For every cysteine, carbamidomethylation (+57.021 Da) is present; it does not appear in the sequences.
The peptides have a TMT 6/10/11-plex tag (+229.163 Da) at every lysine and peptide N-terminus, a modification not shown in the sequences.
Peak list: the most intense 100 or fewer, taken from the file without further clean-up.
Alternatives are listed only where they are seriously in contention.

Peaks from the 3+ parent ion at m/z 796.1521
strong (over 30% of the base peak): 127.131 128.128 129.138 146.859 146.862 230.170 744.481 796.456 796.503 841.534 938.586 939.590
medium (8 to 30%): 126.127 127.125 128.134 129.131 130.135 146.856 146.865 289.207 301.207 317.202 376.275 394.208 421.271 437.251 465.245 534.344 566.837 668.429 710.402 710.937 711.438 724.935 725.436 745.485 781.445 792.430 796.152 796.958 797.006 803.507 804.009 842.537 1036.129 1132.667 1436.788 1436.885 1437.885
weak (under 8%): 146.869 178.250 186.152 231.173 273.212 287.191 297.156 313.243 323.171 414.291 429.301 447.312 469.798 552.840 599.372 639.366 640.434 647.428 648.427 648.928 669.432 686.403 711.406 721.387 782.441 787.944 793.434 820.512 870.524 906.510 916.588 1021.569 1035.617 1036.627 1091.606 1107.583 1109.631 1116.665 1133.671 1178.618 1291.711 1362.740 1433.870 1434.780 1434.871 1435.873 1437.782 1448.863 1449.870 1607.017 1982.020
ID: SPPGAAAPAAAKPPPLSAK 0.99
Modifications: only the fixed ones
Calculated mass: 2385.4353 Da
Explained intensity: 58%
Backbone bonds with an ion: 12 of 18
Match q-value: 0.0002
Peak identities: 126.127 reporter; 127.125 reporter; 127.131 reporter; 128.128 reporter; 128.134 reporter; 129.131 reporter; 129.138 reporter; 130.135 reporter; 230.170 tag ion; 231.173 tag ion isotope; 289.207 a1; 297.156 int PGAA; 317.202 b1; 323.171 int PPGA; 376.275 y1; 394.208 int PPGAA; 421.271 y6(2+); 429.301 y2-H2O; 447.312 y2; 465.245 int PPGAAA; 469.798 y7(2+); 534.344 y3; 639.366 b5; 647.428 y4; 648.427 y8(2+); 648.928 y8(2+) isotope; 668.429 int PAAAK; 669.432 int PAAAK isotope; 710.402 b6; 711.406 b6 isotope; 724.935 b12(2+); 725.436 b12(2+) isotope; 744.481 y5; 745.485 y5 isotope; 781.445 b7; 782.441 b7 isotope; 796.152 p(3+); 803.507 y12(2+); 804.009 y12(2+) isotope; 841.534 y6; 842.537 y6 isotope; 938.586 y7; 939.590 y7 isotope; 1091.606 b11; 1448.863 b12; 1449.870 b12 isotope

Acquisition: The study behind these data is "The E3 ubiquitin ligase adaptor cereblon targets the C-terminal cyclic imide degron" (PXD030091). The study covers Homo sapiens and Bos taurus. The study maps C-terminal cyclic imide post-translational modifications in proteins and tests whether the E3 ligase adaptor cereblon recognises them as degrons. Proteomes of tissues (red blood cells, bovine lens) and human cell lines were profiled by TMT-labelled quantitative proteomics to see how cereblon regulates these modifications globally. Conditions of this sample: strain: MM.1S; material: cells. Proteins were digested with trypsin. Spectra were recorded on Orbitrap Fusion Lumos using HCD fragmentation.